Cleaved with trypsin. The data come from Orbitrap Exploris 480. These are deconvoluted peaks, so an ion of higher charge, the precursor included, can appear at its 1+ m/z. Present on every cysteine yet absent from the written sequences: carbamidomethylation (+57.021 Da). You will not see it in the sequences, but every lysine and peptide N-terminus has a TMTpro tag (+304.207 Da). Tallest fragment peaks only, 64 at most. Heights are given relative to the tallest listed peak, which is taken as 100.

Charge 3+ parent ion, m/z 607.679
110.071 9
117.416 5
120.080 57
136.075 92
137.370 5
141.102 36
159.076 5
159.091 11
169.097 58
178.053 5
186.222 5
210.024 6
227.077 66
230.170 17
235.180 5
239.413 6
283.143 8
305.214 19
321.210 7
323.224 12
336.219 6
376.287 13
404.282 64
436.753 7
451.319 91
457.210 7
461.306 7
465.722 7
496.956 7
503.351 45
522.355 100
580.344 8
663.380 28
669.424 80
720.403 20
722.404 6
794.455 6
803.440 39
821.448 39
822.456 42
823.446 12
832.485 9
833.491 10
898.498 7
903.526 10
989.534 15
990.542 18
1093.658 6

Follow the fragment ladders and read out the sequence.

At charge 3+, a precursor m/z of 607.679 gives a neutral mass of 1820.015 Da.

The y ions, taken from the C-terminus, build up from water plus a proton (19.018):
y1 451.319: +432.301 = K(+304.21)
y2 522.355: +71.036 = A
y3 669.424: +147.069 = F
y4 832.485: +163.061 = Y
y5 903.526: +71.041 = A
Subtracting the last y ion from MH+: 917.50 = an unread stretch

b fragments, read from the N-terminus, starting with one proton (1.007):
b1 404.282: +403.275 = V with the terminal +304.21
b2 503.351: +99.069 = V
b3 663.380: +160.029 = C(+57.02)
b4 720.403: +57.023 = G
b5 821.448: +101.045 = T
b7 989.534: +168.086 = maybe A + P; order not shown

From b 821.448, y 903.526 and the neutral mass: 97.06 = P

The peptide VVCGTPAYFAK is the match, with a theoretical mass of 1820.015 Da.

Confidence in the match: confident, 99%
Annotated peaks: 120.080 = immonium F, 136.075 = immonium Y, 141.102 = internal PA-CO, 159.076 = internal GT, 169.097 = internal PA, 305.214 = whole tag, 376.287 = a1, 404.282 = b1, 451.319 = y1, 503.351 = b2, 522.355 = y2, 663.380 = b3, 669.424 = y3, 720.403 = b4, 803.440 = b5-H2O, 821.448 = b5, 832.485 = y4, 903.526 = y5, 989.534 = b7, 990.542 = b7+i